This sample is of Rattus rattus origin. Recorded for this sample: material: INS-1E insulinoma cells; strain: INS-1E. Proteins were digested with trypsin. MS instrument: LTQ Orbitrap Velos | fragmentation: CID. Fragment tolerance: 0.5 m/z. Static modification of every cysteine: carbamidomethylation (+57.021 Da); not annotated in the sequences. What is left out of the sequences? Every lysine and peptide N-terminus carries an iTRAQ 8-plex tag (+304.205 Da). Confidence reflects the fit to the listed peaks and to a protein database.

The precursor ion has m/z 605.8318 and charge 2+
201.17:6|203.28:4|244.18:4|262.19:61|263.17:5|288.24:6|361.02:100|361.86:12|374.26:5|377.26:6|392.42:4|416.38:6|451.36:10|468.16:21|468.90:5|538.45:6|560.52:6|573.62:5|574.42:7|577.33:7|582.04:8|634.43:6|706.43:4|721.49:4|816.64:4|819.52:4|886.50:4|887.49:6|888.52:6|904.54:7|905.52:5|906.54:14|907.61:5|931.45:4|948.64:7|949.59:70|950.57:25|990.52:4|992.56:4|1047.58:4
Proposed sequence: SLESIDSR (very high)
Modifications: only the fixed ones | Theoretical neutral mass: 1209.6508 Da | Matched intensity: 41% | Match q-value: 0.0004 | Measured neutral mass: 1209.649 Da
Ions assigned: 262.19 is y2+ | 377.26 is y3+ | 577.33 is y5+ | 706.43 is y6+ | 819.52 is y7+ | 392.42 is b1+ | 634.43 is b3+ | 721.49 is b4+ | 949.59 is b6+ | 244.18 is y2-H2O+ | 816.64 is b5-H2O+ | 950.57 is b6+ iso1